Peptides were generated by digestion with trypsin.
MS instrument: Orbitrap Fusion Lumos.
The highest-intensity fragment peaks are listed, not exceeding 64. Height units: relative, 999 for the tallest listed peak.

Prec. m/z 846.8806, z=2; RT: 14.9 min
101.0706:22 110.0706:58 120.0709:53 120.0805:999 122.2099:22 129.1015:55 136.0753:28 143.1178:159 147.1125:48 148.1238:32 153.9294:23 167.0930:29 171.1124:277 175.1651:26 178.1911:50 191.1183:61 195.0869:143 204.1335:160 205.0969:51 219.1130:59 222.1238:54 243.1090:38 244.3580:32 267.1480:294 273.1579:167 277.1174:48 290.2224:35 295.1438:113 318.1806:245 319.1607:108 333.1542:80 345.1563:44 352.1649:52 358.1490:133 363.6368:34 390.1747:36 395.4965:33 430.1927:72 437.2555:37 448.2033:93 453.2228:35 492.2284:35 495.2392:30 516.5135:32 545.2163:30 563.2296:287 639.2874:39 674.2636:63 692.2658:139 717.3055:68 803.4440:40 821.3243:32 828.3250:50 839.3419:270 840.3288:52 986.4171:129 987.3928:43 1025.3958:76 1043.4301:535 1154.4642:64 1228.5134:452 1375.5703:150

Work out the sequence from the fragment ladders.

Neutral mass 1691.747 Da (precursor m/z 846.8806, 2+).

y-ion ladder, read starting at the C-terminus, from H2O plus a proton (19.018):
y1 147.1125: +128.0947 = K
y2 204.1335: +57.0210 = G
y3 319.1607: +115.0272 = D
y4 448.2033: +129.0426 = E
y5 563.2296: +115.0263 = D
y6 692.2658: +129.0362 = E
y7 839.3419: +147.0761 = F
y8 986.4171: +147.0752 = F
y9 1043.4301: +57.0130 = G
y11 1228.5134: +185.0833 = a gap, perhaps A + N, or G + Q
y12 1375.5703: +147.0569 = F
Gap between the last y ion and the whole peptide (MH+): 317.18 = residues left unassigned

b ladder (N-terminus first), start = proton (1.007):
b2 171.1124: +170.1051 = a gap, perhaps A + V, or G + L/I
b3 318.1806: +147.0682 = F

Partial sequence: <170.1051>FF<185.0833>GFFEDEDGK.

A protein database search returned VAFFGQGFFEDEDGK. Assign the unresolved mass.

VA accounts for the 170.1051 gap (calc. 170.106).
GQ accounts for the 185.0833 gap (calc. 185.080).
Whole peptide: calculated 1691.747 Da, measured 1691.747.

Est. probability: 0.99
Fragment ions:
101.0706,immonium Q
120.0805,immonium F
129.1015,y(1)-H2O
143.1178,a(2)
147.1125,y(1)
171.1124,b(2)
191.1183,internal AF-CO
204.1335,y(2)
205.0969,internal FG
219.1130,internal AF
243.1090,internal GQG
267.1480,internal FF-CO
277.1174,internal FE
295.1438,internal FF
318.1806,b(3)
319.1607,y(3)
333.1542,internal FGQ
352.1649,internal FFG
390.1747,internal FGQG
430.1927,y(4)-H2O
448.2033,y(4)
545.2163,y(5)-H2O
563.2296,y(5)
674.2636,y(6)-H2O
692.2658,y(6)
821.3243,y(7)-H2O
839.3419,y(7)
986.4171,y(8)
1043.4301,y(9)
1154.4642,y(10)-NH3
1228.5134,y(11)
1375.5703,y(12)